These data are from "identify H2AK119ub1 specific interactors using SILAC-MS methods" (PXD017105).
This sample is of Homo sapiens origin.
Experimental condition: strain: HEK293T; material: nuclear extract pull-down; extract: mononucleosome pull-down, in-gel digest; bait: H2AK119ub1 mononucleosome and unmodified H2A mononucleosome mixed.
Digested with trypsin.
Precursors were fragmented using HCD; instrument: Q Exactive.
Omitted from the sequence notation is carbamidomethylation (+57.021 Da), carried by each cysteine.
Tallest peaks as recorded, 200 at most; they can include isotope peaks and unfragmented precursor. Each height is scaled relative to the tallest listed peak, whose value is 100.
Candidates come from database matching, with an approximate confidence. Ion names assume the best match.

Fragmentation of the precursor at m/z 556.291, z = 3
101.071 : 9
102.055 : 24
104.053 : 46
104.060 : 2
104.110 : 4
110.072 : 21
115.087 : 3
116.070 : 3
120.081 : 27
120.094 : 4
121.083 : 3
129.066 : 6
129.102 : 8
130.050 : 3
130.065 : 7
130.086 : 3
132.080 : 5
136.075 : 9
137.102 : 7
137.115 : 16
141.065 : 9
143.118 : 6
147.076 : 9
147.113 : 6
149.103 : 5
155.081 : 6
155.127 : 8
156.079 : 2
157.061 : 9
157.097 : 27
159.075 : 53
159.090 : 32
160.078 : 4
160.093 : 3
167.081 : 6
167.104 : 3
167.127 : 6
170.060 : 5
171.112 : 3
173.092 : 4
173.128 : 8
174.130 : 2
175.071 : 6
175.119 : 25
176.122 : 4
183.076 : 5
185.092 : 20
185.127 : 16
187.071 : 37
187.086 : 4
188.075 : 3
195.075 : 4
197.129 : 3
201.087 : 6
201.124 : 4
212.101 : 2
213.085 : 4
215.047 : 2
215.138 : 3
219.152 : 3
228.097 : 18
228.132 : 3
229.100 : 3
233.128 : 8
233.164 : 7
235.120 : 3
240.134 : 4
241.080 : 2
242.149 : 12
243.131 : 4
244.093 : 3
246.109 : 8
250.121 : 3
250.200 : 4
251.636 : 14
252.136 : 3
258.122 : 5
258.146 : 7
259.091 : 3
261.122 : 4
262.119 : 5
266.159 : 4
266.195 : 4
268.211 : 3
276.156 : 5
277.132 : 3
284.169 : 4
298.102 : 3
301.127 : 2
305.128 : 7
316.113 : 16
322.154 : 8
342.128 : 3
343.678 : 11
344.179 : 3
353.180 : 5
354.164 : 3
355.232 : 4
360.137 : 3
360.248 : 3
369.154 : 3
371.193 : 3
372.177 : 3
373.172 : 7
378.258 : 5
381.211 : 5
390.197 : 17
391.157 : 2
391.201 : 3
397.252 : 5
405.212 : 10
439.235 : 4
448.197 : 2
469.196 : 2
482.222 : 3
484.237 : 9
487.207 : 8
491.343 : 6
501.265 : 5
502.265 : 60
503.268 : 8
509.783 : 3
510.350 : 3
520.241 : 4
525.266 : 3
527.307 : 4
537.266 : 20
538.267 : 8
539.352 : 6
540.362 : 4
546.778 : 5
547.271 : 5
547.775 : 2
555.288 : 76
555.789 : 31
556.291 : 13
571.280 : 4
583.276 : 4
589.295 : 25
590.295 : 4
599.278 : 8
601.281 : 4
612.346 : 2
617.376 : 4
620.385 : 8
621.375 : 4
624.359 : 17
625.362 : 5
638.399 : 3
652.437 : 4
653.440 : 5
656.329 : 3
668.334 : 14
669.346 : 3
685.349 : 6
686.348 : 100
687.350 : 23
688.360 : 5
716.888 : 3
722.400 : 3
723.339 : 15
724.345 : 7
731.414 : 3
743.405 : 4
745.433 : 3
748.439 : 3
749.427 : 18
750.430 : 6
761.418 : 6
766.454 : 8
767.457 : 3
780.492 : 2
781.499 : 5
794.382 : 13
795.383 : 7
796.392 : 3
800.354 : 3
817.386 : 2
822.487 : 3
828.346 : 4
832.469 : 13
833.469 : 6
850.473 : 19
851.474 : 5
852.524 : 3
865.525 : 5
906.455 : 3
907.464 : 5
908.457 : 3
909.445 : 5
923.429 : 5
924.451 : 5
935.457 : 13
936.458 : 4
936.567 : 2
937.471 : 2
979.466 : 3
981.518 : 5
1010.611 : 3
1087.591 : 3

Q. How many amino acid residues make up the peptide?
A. A total of 14 residues.

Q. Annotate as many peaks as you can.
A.
185.127,y1+ +R[Label:13C(6)15N(4)]
242.149,y2+ +G
405.212,y3+ +Y
502.265,y4+ +P
251.636,y4++
589.295,y5+ +S
686.348,y6+ +P
343.678,y6++
817.386,y7+ +M
250.200,b2+ +K[Label:13C(6)15N(2)]L
378.258,b3+ +Q
491.343,b4+ +L
620.385,b5+ +E
749.427,b6+ +E
850.473,b7+ +T
981.518,b8+ +M
571.280,y5-H2O+
668.334,y6-H2O+
360.248,b3-H2O+
731.414,b6-H2O+
832.469,b7-H2O+
556.291,prec+++
342.128,internal EET-H2O
353.180,internal QLE-H2O
354.164,internal LEE-H2O
355.232,internal LQL
360.137,internal EET
371.193,internal QLE
372.177,internal LEE
101.071,imm Q
102.055,imm E
104.053,imm M
136.075,imm Y
252.136,y4++ isotope
344.179,y6++ isotope
503.268,y4+ isotope
590.295,y5+ isotope
687.350,y6+ isotope
688.360,y6+ 2nd isotope
750.430,b6+ isotope
833.469,b7-H2O+ isotope
851.474,b7+ isotope

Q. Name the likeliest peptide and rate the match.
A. K[Label:13C(6)15N(2)]LQLEETMPSPYGR[Label:13C(6)15N(4)]
How sure: secure, 99%

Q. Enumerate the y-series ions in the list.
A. y1, y2, y3, y4, y5, y6 and y7.

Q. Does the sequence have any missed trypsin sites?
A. None were missed.

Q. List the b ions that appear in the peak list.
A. b2, b3, b4, b5, b6, b7 and b8.